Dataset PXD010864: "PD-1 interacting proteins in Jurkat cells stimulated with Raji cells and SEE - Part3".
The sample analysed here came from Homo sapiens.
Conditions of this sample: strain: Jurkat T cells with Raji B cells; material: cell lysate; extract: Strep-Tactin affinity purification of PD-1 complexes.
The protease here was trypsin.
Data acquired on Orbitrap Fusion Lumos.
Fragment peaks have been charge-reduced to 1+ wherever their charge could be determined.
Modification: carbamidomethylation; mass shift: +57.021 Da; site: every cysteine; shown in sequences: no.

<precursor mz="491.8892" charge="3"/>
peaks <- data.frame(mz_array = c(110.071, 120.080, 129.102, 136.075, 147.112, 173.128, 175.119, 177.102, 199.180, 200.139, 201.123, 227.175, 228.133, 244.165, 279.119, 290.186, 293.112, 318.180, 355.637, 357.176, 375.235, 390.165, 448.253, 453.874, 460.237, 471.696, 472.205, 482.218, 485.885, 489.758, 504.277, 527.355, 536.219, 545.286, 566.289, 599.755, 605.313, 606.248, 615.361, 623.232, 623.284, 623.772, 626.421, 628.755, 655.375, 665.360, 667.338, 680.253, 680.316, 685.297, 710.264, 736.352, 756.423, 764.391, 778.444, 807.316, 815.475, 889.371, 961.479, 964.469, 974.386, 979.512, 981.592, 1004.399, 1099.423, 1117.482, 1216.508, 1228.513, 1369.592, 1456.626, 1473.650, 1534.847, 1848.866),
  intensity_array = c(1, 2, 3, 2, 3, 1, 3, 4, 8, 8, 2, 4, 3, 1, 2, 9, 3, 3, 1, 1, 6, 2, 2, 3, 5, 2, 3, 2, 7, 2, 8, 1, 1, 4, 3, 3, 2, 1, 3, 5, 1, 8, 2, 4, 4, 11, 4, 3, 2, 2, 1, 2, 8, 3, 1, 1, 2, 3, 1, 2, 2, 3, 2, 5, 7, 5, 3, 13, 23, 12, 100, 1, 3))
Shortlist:
- NIEIDSPYEISR plus a calcium ion in place of two protons (+37.947 Da), site not determined, 90%
Protein: Dolichyl-diphosphooligosaccharide--protein glycosyltransferase subunit 1 (RPN1, P04843)
Location: 380-391
Annotated peaks: y1 175.12, y3 375.24, y4 504.28, y5 667.34, y6 764.39, y8 1004.40, y9 1117.48, y10²⁺ 623.77, y11³⁺ 453.87, b2 228.13, b3 357.18, b5 623.23, b6 710.26, b7 807.32, b9 1099.42, y10-H2O 1228.51, a2 200.14, p-H2O³⁺ 485.89, p 1473.65, int(PYE) 390.17, Y immonium 136.08